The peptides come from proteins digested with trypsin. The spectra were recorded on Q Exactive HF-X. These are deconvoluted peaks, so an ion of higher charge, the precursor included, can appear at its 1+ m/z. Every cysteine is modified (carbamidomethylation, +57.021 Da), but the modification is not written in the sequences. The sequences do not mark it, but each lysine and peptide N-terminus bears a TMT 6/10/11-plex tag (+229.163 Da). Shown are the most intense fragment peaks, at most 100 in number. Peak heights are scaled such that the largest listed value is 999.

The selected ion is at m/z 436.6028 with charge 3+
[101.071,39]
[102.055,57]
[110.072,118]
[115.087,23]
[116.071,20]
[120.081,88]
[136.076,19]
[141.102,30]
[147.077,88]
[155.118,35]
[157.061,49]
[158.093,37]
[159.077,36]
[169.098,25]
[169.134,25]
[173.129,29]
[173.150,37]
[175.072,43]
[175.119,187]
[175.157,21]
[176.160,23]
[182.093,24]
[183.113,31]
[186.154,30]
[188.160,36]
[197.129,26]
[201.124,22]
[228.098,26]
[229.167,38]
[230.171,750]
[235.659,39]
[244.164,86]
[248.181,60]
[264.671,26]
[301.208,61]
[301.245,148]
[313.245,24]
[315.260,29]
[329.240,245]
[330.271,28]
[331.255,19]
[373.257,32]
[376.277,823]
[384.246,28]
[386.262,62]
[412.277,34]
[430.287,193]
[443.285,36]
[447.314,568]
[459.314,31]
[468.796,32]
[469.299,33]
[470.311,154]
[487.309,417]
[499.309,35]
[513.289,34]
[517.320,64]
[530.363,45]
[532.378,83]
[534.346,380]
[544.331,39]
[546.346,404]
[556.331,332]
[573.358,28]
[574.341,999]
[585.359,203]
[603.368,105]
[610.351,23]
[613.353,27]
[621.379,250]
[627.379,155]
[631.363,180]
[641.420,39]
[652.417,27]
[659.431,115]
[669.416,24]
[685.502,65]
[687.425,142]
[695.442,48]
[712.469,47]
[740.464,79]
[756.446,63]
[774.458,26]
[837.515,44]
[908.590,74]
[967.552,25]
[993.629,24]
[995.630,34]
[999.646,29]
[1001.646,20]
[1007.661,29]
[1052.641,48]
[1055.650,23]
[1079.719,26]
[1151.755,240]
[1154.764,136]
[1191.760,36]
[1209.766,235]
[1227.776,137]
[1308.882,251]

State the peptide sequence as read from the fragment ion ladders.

The precursor ion at m/z 436.6028 carries charge 3+, so its neutral mass is 1306.787 Da.

y series | from C-terminus | start H2O + H+ (19.018):
y1 376.277: +357.259 = K(+229.16)
y2 447.314: +71.037 = A
y3 534.346: +87.032 = S
y4 621.379: +87.033 = S
Difference between MH+ and the last y ion: 686.41 = an unassigned stretch

b series, reading in from the N-terminus, initial value a proton (1.007):
b1 329.240: +328.233 = V with the terminal +229.16
b2 430.287: +101.047 = T
b3 487.309: +57.022 = G
b4 574.341: +87.032 = S
b5 687.425: +113.084 = L/I
b6 774.458: +87.033 = S
The whole peptide (MH+ - H2O) lies 515.33 above the last b ion, matching an unassigned stretch

VTGSLSSAK matches; calculated mass 1306.786 Da. The masses do not tell L from I, so that choice is not read from the ladders.

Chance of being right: 0.99
Fragment ions: 376.277 (y1), 447.314 (y2), 534.346 (y3), 621.379 (y4), 329.240 (b1), 430.287 (b2), 487.309 (b3), 574.341 (b4), 687.425 (b5), 774.458 (b6), 517.320 (y3-NH3), 603.368 (y4-H2O), 412.277 (b2-H2O), 469.299 (b3-H2O), 556.331 (b4-H2O), 669.416 (b5-H2O), 756.446 (b6-H2O), 301.245 (a1), 459.314 (a3), 546.346 (a4), 659.431 (a5), 147.077 (int(SS-CO)), 157.061 (int(SS-H2O)), 159.077 (int(TG)), 173.129 (int(SL-CO)), 175.072 (int(SS)), 183.113 (int(SL-H2O)), 201.124 (int(SL)), 230.171 (tag ion)